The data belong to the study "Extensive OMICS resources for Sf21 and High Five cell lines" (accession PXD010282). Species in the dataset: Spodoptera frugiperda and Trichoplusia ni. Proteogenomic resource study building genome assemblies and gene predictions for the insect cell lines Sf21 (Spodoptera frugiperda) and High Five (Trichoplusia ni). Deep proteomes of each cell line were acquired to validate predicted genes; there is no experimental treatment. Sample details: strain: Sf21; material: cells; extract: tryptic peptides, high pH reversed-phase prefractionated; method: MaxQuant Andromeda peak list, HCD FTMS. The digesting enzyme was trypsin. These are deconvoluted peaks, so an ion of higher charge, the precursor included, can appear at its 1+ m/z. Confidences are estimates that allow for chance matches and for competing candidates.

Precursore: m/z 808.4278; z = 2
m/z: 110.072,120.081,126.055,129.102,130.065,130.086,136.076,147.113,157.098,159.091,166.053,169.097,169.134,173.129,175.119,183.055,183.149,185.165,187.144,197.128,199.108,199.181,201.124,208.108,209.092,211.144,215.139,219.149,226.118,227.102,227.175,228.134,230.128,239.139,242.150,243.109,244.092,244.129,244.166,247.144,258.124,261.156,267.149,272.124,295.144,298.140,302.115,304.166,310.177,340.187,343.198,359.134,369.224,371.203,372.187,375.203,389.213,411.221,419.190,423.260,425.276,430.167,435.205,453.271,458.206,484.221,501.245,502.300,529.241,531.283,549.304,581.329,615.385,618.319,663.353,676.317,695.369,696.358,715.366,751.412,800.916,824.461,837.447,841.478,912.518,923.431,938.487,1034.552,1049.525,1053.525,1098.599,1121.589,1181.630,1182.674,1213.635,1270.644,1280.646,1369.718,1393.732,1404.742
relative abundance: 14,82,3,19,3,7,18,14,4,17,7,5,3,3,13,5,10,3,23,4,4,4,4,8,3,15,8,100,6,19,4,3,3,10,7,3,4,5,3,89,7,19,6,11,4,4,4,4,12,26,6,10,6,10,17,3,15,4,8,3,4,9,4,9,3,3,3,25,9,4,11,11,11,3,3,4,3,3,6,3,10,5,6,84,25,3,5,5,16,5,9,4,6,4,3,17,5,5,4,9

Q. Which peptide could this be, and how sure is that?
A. VFVGDWAPEILQNK
How sure: high

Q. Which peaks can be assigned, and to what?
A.
120.08: F immonium
129.10: y1-H2O
130.09: y1-NH3
147.11: y1
157.10: int. VG
159.09: W immonium
169.10: int. AP
199.11: int. PE-CO
199.18: int. IL-CO
209.09: int. PE-H2O
219.15: a2
227.10: int. PE
227.18: int. IL
230.13: int. WA-CO
242.15: int. LQ
243.11: int. QN
244.13: y2-NH3
247.14: b2
258.12: int. WA
261.16: y2
272.12: int. VGD
298.14: int. APE
302.12: int. DW
304.17: int. FVG
340.19: int. PEI
359.13: int. GDW
371.20: y3-H2O
372.19: y3-NH3
389.21: y3
419.19: int. FVGD
453.27: int. PEIL
458.21: int. VGDW
484.22: int. WAPE
502.30: y4
581.33: int. PEILQ
615.39: y5
695.37: int. PEILQN
824.46: y7-NH3
841.48: y7
912.52: y8
1098.60: y9
1213.64: y10
1270.64: y11
1369.72: y12

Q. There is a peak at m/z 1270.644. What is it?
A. The ion at m/z 1270.644 is y11, corresponding to the last 11 residues (GDWAPEILQNK), charge 1+.

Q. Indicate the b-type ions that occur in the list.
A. b2.

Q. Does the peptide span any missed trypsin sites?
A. There are none.

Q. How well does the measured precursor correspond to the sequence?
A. m/z calculated: 808.4276. Resulting error: +0.3 ppm.